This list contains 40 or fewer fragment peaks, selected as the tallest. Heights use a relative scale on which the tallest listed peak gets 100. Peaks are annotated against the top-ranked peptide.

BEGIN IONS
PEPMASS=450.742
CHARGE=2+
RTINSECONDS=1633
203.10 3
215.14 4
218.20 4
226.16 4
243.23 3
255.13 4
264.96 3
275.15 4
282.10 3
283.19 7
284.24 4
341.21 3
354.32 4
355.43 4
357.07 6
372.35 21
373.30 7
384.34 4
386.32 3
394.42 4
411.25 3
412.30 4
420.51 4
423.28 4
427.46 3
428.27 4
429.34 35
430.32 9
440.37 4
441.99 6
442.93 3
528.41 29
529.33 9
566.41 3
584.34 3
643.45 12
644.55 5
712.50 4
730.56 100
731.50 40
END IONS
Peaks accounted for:
- 218.20: y2
- 354.32: y4-H2O
- 372.35: y4
- 373.30: b4
- 412.30: y5-NH3
- 429.34: y5
- 430.32: y5 iso1
- 528.41: y6
- 643.45: y7
- 644.55: y7 iso1
- 712.50: y8-H2O
- 730.56: y8
- 731.50: y8 iso1
Sequences that fit:
* GISDVGPGAK	very strong
Mods: none; Calculated monoisotopic mass: 899.4712 Da; Intensity explained: 71%; Order not fixed by the main ion series: G1-I2, P7-G8, A9-K10

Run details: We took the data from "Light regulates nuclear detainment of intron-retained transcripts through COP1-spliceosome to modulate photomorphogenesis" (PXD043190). Sample: Arabidopsis thaliana. Sample conditions: genotype: DCS4 overexpression (Flag tag); treatment: immunoprecipitation bait DCS4 (Flag tag). Protein cleavage by trypsin. Fragmentation was carried out by HCD, with Orbitrap Fusion as the instrument. The fragment scans are low resolution (about ±0.5 m/z).